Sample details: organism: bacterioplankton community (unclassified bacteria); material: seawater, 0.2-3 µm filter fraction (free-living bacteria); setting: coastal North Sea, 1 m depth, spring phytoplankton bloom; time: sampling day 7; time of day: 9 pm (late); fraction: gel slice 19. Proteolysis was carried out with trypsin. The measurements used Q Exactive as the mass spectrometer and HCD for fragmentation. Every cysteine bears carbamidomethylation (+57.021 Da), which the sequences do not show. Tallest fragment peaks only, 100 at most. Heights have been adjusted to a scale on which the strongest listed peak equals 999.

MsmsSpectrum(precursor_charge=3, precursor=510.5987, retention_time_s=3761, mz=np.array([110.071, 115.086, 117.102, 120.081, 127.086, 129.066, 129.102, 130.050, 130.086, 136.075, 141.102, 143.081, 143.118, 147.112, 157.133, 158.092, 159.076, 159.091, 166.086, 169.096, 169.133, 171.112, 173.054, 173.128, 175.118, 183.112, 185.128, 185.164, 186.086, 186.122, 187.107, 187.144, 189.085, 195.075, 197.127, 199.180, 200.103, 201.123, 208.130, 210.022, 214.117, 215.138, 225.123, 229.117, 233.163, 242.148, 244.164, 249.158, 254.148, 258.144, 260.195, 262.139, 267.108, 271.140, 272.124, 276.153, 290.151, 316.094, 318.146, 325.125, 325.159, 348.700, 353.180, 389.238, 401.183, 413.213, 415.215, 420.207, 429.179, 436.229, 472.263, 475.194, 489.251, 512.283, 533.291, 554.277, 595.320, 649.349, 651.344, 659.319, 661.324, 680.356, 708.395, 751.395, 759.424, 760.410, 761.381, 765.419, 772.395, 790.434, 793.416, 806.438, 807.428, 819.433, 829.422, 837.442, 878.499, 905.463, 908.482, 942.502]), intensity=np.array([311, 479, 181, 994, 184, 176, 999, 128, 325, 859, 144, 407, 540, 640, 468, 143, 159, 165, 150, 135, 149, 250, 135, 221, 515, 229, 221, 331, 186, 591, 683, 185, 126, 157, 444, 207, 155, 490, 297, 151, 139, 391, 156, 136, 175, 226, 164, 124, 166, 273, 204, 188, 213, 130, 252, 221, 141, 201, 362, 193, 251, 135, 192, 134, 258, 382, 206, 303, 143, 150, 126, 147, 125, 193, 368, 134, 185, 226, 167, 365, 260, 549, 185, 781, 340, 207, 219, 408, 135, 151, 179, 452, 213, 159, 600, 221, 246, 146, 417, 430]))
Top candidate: AAQM[Oxidation]GILGLM[Oxidation]VHEK - near certain, 99%
Formula: C65H112N18O20S2
Precursor mass error: +0.1 ppm
Intensity explained: 25%
Cleavages seen: 11 of 13
Observed mass: 1528.774 Da
Ions assigned: 147.112: y1; 276.153: y2; 413.213: y3; 512.283: y4; 659.319: y5; 772.395: y6; 829.422: y7; 415.215: y7^2; 942.502: y8; 143.081: b2; 271.140: b3; 475.194: b5; 129.102: y1-H2O; 130.086: y1-NH3; 258.144: y2-H2O; 595.320: y5-CH4SO; 765.419: y7-CH4SO; 115.086: a2; 110.071: imm(H)